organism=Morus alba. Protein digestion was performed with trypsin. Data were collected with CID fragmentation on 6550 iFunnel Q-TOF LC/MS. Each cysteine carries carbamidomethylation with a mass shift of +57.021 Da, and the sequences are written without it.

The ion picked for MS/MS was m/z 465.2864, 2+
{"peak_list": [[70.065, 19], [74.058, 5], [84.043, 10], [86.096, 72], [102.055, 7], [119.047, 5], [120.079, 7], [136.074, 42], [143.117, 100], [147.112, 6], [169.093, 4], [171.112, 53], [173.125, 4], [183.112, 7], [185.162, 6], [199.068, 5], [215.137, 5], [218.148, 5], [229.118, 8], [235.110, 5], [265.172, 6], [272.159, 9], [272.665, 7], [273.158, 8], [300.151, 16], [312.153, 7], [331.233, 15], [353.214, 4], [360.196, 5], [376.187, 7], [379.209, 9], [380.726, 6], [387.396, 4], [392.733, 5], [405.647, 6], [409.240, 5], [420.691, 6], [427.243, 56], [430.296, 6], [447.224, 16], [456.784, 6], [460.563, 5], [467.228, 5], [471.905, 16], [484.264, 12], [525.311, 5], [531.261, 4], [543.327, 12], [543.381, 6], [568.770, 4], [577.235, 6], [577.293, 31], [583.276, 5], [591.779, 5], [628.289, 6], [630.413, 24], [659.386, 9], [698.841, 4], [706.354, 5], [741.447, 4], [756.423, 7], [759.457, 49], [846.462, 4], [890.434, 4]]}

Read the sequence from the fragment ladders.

Precursor: m/z 465.2864; charge: 2+; neutral mass: 928.558 Da.

y series read C-terminus first; origin at water plus a proton (19.018):
y1 147.112: +128.094 = K
y2 218.148: +71.036 = A
y3 331.233: +113.085 = L/I
y4 430.296: +99.063 = V
y5 543.381: +113.085 = L/I
y6 630.413: +87.032 = S
y7 759.457: +129.044 = E
The last y ion falls 170.11 short of MH+, which corresponds to tentatively A + V, or G + L/I, order unknown

b ladder, starting at 1.007 for a proton, read from the N-terminus:
b2 171.112: +170.105 = tentatively A + V, or G + L/I, order unknown
b3 300.151: +129.039 = E

Partial sequence: (170.105 Da)ESLVLAK. I and L are not distinguished.

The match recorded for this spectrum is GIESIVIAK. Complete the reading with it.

GI accounts for the 170.105 gap (calc. 170.106).
Its calculated mass is 928.559 Da, and the precursor gives 928.558.

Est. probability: 99%
Interpreted peaks:
84.043: imm E-H2O
86.096: imm L/I
102.055: imm E
143.117: a(2)
147.112: y(1)
171.112: b(2)
218.148: y(2)
272.159: a(3)
300.151: b(3)
331.233: y(3)
430.296: y(4)
543.381: y(5)
630.413: y(6)
741.447: y(7)-H2O
759.457: y(7)